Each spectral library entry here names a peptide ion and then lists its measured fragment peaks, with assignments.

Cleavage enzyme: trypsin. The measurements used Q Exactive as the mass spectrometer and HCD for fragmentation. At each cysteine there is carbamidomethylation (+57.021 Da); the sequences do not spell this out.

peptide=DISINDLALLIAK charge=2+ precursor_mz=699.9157
(102.055;2.6)
(120.081;13.0)
(129.102;8.2) y1-H2O
(130.086;3.3) y1-NH3
(136.076;6.8)
(141.102;3.8)
(147.113;10.3) y1
(155.082;2.7)
(155.118;2.3)
(156.102;3.9)
(157.133;3.4) internal-LA-CO
(173.128;28.5)
(175.119;4.2)
(183.113;4.5)
(185.128;3.0) internal-LA
(200.103;6.2)
(200.139;2.8) y2-H2O
(201.123;100.0) a2
(215.139;2.2)
(218.150;13.4) y2
(229.118;24.2) b2
(230.077;3.1) internal-ND
(233.165;2.9)
(243.134;2.2)
(285.193;2.7)
(298.139;23.0) b3-H2O
(298.212;3.8) internal-LAL
(315.165;2.8) internal-SIN
(316.150;12.5) b3
(331.234;7.8) y3
(343.161;5.8) internal-IND
(383.230;2.1)
(411.223;3.9) b4-H2O
(411.297;2.7) internal-LALL
(413.237;2.8) internal-DLAL
(414.199;6.5) internal-NDLA
(430.193;2.5) internal-SIND
(444.318;8.6) y4
(446.273;3.9)
(510.257;2.1)
(526.323;2.6)
(527.283;5.1)
(557.401;4.9) y5
(596.302;3.2)
(616.377;5.8)
(623.339;2.6)
(628.438;7.0) y6
(640.367;5.6)
(660.429;2.2)
(687.414;5.4)
(741.522;4.8) y7
(773.513;2.4)
(815.470;4.6)
(827.451;5.2)
(856.549;6.7) y8
(902.503;2.1)
(926.520;5.5)
(957.633;2.5)
(959.524;2.3)
(970.591;21.5) y9
(1074.558;3.0)
(1083.673;2.8) y10
(1086.673;2.4)
(1170.710;9.2) y11
Assignment confidence: 99%

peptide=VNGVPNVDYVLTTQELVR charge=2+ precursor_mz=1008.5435
(167.082;3.3)
(169.097;2.6)
(172.072;7.4) internal-NG
(175.119;11.2) y1
(182.979;2.1)
(182.988;2.7)
(183.090;2.1)
(183.100;2.8)
(184.108;3.2) internal-PN-CO
(185.165;2.3) internal-VL-CO
(186.124;2.8) a2
(197.092;4.1) b2-NH3
(201.123;2.0)
(208.108;3.1)
(212.103;36.4) internal-PN
(213.160;2.1) internal-VL
(214.118;26.5) b2
(226.119;5.1)
(227.175;2.0)
(229.129;2.0)
(243.145;2.8) a3
(253.129;10.6) b3-H2O
(254.113;3.6) b3-NH3
(271.140;92.9) b3
(274.187;2.8) y2
(283.176;4.1)
(307.177;2.3)
(311.171;22.0) internal-VPN
(324.203;20.2)
(325.187;15.2)
(329.146;2.4) internal-NVD
(342.214;16.9) a4
(352.198;5.9) b4-H2O
(370.208;8.0) b4
(378.166;2.2) internal-VDY
(387.271;5.2) y3
(409.171;3.4)
(426.198;21.9) internal-PNVD
(516.314;3.3) y4
(561.267;4.7)
(564.277;2.8) b6-NH3
(572.235;2.5)
(589.262;10.3) internal-PNVDY
(598.329;2.3)
(644.372;3.8) y5
(660.336;3.0)
(688.330;6.7) internal-PNVDYV
(745.420;8.6) y6
(801.415;2.5)
(823.941;8.7) y14^2+
(846.468;21.0) y7
(928.521;3.5)
(959.552;34.6) y8
(999.559;4.7)
(1058.621;20.0) y9
(1098.629;2.2)
(1221.685;22.3) y10
(1336.711;33.3) y11
(1435.778;11.0) y12
(1549.824;7.8) y13
(1603.857;2.0)
(1629.862;4.3) y14-NH3
(1638.922;2.8)
(1646.875;100.0) y14
Assignment confidence: 99%

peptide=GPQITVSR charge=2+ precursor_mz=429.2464
(63.928;2.2)
(70.066;55.8) imm P
(72.081;25.6) imm V
(74.061;2.5) imm T
(84.045;22.0) imm Q-NH3
(84.081;6.4)
(86.094;1.3)
(86.097;56.2) imm L/I
(92.138;3.1)
(98.985;3.3)
(101.071;100.0) imm Q
(102.055;2.3)
(110.072;1.3)
(112.087;2.6) imm R-NH3
(115.087;4.0)
(127.087;81.6) a2
(129.066;3.8)
(129.102;10.7)
(130.086;2.0)
(137.071;2.2) b2-H2O
(147.113;6.3)
(155.081;41.2) b2
(158.092;3.3) y1-NH3
(172.108;10.9)
(173.129;2.9) internal-TV-CO
(175.119;13.3) y1
(185.165;26.7)
(187.108;2.3) internal-VS
(197.128;6.8) internal-IT-H2O
(198.123;2.6) internal-PQ-CO
(201.123;1.2) internal-TV
(213.160;4.7)
(214.155;2.8)
(215.102;1.8)
(215.139;2.1) internal-IT
(226.118;10.7) internal-PQ
(226.154;3.0)
(244.165;18.6)
(245.124;9.1) y2-NH3
(248.103;2.0)
(255.145;3.3) a3
(262.151;11.0) y2
(265.130;2.8) b3-H2O
(283.140;18.3) b3
(315.202;4.7)
(326.171;2.1)
(339.202;1.3) internal-PQI
(343.203;6.1)
(351.202;2.7)
(361.219;11.3) y3
(368.229;3.6)
(392.221;5.2) y7-NH3^2+
(400.734;9.7) y7^2+
(411.727;2.3)
(414.271;4.0)
(420.240;2.5) parent-H2O^2+
(444.255;2.4) y4-H2O
(462.267;62.7) y4
(557.339;1.3) y5-H2O
(575.351;57.1) y5
(644.324;7.4)
(686.382;18.4) y6-NH3
(703.409;28.0) y6
(743.394;2.4)
Assignment confidence: 99%

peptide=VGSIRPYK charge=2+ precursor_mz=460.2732
(70.066;2.3) imm P
(72.081;100.0) imm V
(74.061;1.3)
(84.081;7.1) imm K-NH3
(86.097;3.4) imm L/I
(91.163;1.2)
(101.071;3.3)
(110.071;1.8)
(112.087;1.2) imm R-NH3
(120.081;5.7)
(128.107;1.0)
(129.102;13.2) a2
(130.086;7.0) y1-NH3
(147.113;7.6) y1
(157.097;12.3) b2
(173.128;22.2) internal-SI-CO
(175.119;1.6)
(201.123;4.8) internal-SI
(233.128;1.1)
(244.129;1.9) b3
(310.176;1.0) y2
(357.225;1.2) internal-SIR
(359.179;3.1)
(373.221;2.0) y6-H2O^2+
(382.226;2.9) y6^2+
(401.732;1.1) y7-H2O^2+
(407.229;2.8) y3
(410.737;6.7) y7^2+
(414.245;2.6) internal-GSIR
(451.266;1.7) parent-H2O^2+
(451.768;2.0)
(513.314;2.1) b5
(563.330;3.0) y4
(569.278;2.5)
(570.282;2.9)
(635.352;1.6)
(674.362;1.5)
(676.414;3.1) y5
(692.372;4.0)
(716.346;2.1)
(717.349;9.4)
(745.435;3.3) y6-H2O
(763.445;8.7) y6
(773.430;2.0) b7
(791.441;1.0)
(802.457;2.6) y7-H2O
(803.446;2.6) y7-NH3
(820.467;27.6) y7
Assignment confidence: 99%

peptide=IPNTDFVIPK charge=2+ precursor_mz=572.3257
(84.045;4.3)
(84.081;13.9) imm K-NH3
(86.097;100.0) imm L/I
(87.056;3.7) imm N
(101.108;3.9) imm K
(102.055;7.3)
(110.072;3.5)
(115.087;2.2)
(120.081;11.1) imm F
(129.102;19.7) y1-H2O
(130.086;5.8) y1-NH3
(136.076;9.1)
(143.118;2.2)
(147.113;18.1) y1
(167.082;3.1)
(173.128;10.7)
(175.119;2.7)
(183.113;6.9)
(183.149;7.4) a2
(184.108;4.5) internal-PN-CO
(197.128;2.5)
(199.071;2.3) internal-TD-H2O
(201.123;7.9)
(211.144;6.2) b2
(212.103;14.0) internal-PN
(215.139;3.0)
(216.098;2.4) internal-NT
(217.082;3.8) internal-TD
(226.155;16.3) y2-H2O
(243.134;2.8)
(244.165;98.5) y2
(312.155;6.2)
(313.150;7.5) internal-PNT
(330.165;5.5)
(343.234;2.5)
(357.249;6.2) y3
(358.161;3.1)
(362.171;2.5) internal-DFV
(428.177;10.7) internal-PNTD
(463.218;3.8) internal-TDFV
(506.777;4.0) y9-H2O^2+
(507.272;6.5) y9-NH3^2+
(515.782;22.5) y9^2+
(575.245;6.3) internal-PNTDF
(577.262;4.6)
(587.303;2.5)
(603.386;2.2) y5
(646.321;3.2)
(656.303;3.1)
(657.288;4.6)
(674.314;11.7) internal-PNTDFV
(688.328;2.5) b6
(700.388;5.3)
(718.413;2.8) y6
(759.403;3.9) a7
(769.387;2.9) b7-H2O
(770.373;5.1) b7-NH3
(787.398;8.2) b7
(813.471;3.4)
(819.461;6.7) y7
(933.504;10.7) y8
(942.514;2.9)
(1029.548;3.5)
(1030.552;5.8) y9
Assignment confidence: 99%